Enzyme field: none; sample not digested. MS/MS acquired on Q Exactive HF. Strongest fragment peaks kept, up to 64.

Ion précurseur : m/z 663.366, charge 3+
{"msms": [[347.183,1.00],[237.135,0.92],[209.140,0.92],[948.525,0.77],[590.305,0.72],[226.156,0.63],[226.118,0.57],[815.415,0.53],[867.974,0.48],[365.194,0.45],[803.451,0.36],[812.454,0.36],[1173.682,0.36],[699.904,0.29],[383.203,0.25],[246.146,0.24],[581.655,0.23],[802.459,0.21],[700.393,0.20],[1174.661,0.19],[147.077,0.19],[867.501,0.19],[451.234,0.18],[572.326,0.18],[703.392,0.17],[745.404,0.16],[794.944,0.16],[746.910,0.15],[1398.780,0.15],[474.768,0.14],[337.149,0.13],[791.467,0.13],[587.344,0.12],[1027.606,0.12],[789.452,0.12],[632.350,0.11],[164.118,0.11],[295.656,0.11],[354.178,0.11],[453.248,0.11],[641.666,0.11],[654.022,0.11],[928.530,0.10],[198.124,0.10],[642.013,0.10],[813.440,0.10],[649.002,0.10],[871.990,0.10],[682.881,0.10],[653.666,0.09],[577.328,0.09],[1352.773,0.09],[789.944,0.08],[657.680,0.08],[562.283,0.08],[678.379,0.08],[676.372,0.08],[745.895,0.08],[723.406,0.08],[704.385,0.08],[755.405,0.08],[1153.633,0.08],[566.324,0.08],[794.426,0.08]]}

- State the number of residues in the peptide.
  Number of residues: 17.

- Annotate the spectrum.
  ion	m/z
y1	147.077
internal-QP-CO	198.124
a2	209.140
internal-QP	226.118
internal-PK	226.156
b2	237.135
y2	246.146
b5^2	295.656
b3-H2O	347.183
internal-QPQ	354.178
b3	365.194
y3	383.203
internal-QPQP	451.234
internal-VQPQ	453.248
y8^2	474.768
internal-PQVQL	566.324
y10^2	587.344
b5	590.305
p-NH3^3	657.680
internal-PQPQPK	676.372
b12^2	682.881
y12^2	699.904
internal-PQVQLH	703.392
internal-PQVQLH M+1	704.385
y6	723.406
b13^2	746.910
y13-NH3^2	755.405
b14-H2O^2	794.426
b14-NH3^2	794.944
b14^2	803.451
y14^2	812.454
b7	815.415
y15-NH3^2	867.974
b15^2	871.990
y8	948.525
y10	1173.682
y12	1398.780

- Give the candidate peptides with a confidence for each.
  1) HVQPQPQPKPQVQLHVQ (99%)

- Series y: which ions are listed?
  y1, y2, y3, y6, y8, y10, y12 and y14.

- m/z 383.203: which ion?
  m/z 383.203 is due to y3, that is, the last 3 residues (HVQ), charge 1+.